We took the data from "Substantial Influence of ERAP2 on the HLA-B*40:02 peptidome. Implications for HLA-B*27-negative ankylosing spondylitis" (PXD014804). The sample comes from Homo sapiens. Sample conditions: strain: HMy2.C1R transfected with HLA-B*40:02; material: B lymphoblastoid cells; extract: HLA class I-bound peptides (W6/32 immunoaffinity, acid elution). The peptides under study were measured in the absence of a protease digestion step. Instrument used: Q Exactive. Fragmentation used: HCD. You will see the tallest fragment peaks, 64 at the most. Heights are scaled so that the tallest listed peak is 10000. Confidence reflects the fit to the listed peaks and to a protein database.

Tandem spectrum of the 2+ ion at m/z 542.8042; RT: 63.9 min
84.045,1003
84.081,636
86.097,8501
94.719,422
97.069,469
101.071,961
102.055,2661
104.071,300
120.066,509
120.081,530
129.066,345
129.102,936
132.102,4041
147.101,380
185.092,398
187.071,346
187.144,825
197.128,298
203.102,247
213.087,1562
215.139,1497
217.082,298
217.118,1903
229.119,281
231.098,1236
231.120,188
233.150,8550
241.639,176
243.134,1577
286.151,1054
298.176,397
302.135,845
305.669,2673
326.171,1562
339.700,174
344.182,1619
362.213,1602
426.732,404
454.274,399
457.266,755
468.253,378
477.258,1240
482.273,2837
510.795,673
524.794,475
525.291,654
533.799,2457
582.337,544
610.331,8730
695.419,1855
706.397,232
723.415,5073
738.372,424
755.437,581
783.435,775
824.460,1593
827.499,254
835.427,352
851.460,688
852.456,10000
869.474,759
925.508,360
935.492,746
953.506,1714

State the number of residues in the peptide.
Residues: 9.

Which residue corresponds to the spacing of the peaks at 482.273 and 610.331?
That is a gap of 128.058, so it matches glutamine (Q) (residue mass 128.059).

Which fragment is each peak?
{"132.102": "y1", "233.150": "y2", "286.151": "b2", "482.273": "b4", "241.639": "b4^2+", "610.331": "b5", "305.669": "b5^2+", "723.415": "b6", "362.213": "b6^2+", "852.456": "b7", "426.732": "b7^2+", "953.506": "b8", "477.258": "b8^2+", "215.139": "y2-H2O", "344.182": "y3-H2O", "457.266": "y4-H2O", "835.427": "b7-NH3", "935.492": "b8-H2O", "468.253": "b8-H2O^2+", "454.274": "a4", "582.337": "a5", "695.419": "a6", "824.460": "a7", "925.508": "a8", "533.799": "parent-H2O^2+", "197.128": "int. PV", "203.102": "int. ET-CO", "213.087": "int. ET-H2O", "231.098": "int. ET", "243.134": "int. LE", "326.171": "int. EPV", "84.045": "immonium E-H2O", "86.097": "immonium L/I", "101.071": "immonium Q", "102.055": "immonium E"}

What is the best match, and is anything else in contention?
REPVQLETL
Posterior probability: 99%